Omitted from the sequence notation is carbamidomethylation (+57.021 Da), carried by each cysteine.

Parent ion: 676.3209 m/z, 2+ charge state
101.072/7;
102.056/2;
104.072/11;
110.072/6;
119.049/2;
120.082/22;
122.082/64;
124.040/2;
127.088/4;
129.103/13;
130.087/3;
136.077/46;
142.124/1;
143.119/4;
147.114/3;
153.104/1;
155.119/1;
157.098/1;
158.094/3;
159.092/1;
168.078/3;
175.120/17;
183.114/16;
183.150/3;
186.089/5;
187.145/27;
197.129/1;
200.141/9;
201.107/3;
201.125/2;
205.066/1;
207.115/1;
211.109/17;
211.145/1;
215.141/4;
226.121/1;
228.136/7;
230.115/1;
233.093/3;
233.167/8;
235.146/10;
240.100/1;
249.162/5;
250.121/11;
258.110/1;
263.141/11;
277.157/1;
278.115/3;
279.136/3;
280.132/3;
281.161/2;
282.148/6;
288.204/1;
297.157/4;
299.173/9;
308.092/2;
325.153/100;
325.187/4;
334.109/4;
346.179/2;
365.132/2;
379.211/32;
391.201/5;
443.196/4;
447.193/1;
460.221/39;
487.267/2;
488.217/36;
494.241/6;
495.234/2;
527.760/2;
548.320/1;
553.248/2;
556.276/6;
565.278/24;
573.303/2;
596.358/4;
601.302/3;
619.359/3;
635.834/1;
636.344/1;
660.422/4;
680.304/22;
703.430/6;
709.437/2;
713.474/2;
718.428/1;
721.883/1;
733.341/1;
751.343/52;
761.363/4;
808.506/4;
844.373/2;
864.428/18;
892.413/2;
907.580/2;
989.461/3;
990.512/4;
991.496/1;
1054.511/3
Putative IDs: {"(pyro)-QVNYIADADGFR": 0.99}
Modifications: cyclisation to pyroglutamate on the N-terminus
Molecular formula: C60H86N16O20
Monoisotopic mass: 1350.6204 Da
Precursor mass error: +5.0 ppm
Bond coverage: 9 of 11
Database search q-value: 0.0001
Organism: Ixodes scapularis
Observed mass: 1350.627 Da
Order not fixed by the main ion series: Q1-V2, G10-F11
Fragment annotation:
* 175.120 = y1
* 379.211 = y3
* 494.241 = y4
* 565.278 = y5
* 680.304 = y6
* 751.343 = y7
* 864.428 = y8
* 211.109 = b2
* 325.153 = b3
* 488.217 = b4
* 601.302 = b5
* 158.094 = y1-NH3
* 183.114 = a2
* 297.157 = a3
* 460.221 = a4
* 249.162 = internal-YI-CO
* 250.121 = internal-NY-CO
* 258.110 = internal-ADA
* 277.157 = internal-YI
* 278.115 = internal-NY
* 391.201 = internal-NYI
* 101.072 = imm. Q
* 120.082 = imm. F
* 136.077 = imm. Y

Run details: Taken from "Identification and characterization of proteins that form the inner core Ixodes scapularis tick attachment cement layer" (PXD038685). The study's record names Ixodes scapularis and Oryctolagus cuniculus. Conditions of this sample: extract: urea protein extract, trypsin digest. Protease used: trypsin. Spectra were acquired on Q Exactive HF.